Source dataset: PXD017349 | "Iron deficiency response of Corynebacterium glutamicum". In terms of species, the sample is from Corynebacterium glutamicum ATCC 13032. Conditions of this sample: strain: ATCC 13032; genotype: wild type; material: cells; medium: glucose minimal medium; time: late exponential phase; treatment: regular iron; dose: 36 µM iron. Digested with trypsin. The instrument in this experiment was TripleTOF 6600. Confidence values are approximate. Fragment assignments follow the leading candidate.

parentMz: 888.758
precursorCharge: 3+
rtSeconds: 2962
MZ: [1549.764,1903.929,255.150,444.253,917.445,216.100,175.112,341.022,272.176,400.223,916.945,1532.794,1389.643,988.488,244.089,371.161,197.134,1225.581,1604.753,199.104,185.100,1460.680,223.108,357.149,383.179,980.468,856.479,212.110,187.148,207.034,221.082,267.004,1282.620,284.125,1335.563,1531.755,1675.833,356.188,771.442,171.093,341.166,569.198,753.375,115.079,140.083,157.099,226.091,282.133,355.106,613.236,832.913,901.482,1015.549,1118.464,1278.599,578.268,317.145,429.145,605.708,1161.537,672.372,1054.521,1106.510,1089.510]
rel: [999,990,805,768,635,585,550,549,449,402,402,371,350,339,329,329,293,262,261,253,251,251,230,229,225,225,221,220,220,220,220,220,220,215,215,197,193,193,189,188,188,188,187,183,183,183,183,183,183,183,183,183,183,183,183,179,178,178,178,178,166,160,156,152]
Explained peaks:
| m/z | ion |
|---|---|
| 272.176 | y_2 |
| 444.253 | y_4 |
| 672.372 | y_6 |
| 771.442 | y_7 |
| 1549.764 | y_14 |
| 832.913 | y_15++ |
| 916.945 | y_17++ |
| 1903.929 | y_18 |
| 1225.581 | y_23++ |
| 255.150 | y_2-NH3 |
| 356.188 | y_3-NH3 |
| 1282.620 | y_12-NH3 |
| 1531.755 | y_14-H2O |
| 197.134 | b_2-H2O |
| 187.148 | a_2 |
| 284.125 | int PAD |
| 371.161 | int PADS |
| 917.445 | y_17++ iso1 |
Hits:
1. ITTNEMAAPADSYGARDEVVEATPR: strong, 90%
Monoisotopic mass: 2663.2497 Da
Matched intensity: 41%
Backbone bonds with an ion: 9 of 24
Species: Corynebacterium glutamicum
Precursor neutral mass: 2663.252 Da